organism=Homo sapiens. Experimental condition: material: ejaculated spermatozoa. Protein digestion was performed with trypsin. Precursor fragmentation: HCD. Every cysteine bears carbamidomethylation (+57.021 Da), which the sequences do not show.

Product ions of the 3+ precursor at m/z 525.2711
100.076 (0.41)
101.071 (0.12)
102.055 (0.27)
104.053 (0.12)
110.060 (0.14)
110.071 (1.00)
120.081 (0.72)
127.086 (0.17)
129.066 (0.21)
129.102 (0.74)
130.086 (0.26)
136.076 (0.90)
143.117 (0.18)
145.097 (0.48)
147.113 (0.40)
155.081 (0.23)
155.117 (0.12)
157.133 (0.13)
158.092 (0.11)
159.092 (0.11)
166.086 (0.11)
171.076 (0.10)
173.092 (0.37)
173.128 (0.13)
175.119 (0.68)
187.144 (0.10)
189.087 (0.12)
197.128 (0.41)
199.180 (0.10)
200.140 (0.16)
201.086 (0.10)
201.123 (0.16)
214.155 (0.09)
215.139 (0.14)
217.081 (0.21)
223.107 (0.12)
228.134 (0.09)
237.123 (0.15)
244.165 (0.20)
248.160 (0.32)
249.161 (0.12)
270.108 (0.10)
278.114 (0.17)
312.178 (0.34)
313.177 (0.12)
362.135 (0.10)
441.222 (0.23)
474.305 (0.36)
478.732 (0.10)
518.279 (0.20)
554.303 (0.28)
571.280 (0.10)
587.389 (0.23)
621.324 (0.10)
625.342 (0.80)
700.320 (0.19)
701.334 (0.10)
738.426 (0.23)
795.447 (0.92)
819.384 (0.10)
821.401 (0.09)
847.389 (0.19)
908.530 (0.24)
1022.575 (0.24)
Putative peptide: ATDTYNLGIALEHR
Certainty: secure
Mods: none
Formula: C68H108N20O23
Calculated mass: 1572.7896 Da
Share of listed intensity explained: 51%
Protein's organism: Homo sapiens
Neutral mass: 1572.791 Da
Residues the ladder does not order: A1-T2, D3-Y5
Interpreted peaks: [(110.07, "Imm-H"), (795.45, "y7"), (136.08, "Imm-Y"), (625.34, "y5"), (175.12, "y1"), (145.10, "a2"), (173.09, "b2"), (312.18, "y2"), (554.30, "y4"), (102.06, "Imm-E"), (1022.58, "y9"), (908.53, "y8"), (155.08, "b2-H2O"), (738.43, "y6"), (441.22, "y3"), (217.08, "internal-TD"), (278.11, "internal-YN"), (200.14, "internal-NL-CO"), (313.18, "y5^2"), (189.09, "internal-TD-CO"), (158.09, "y1-NH3"), (270.11, "b3-H2O"), (228.13, "internal-NL")]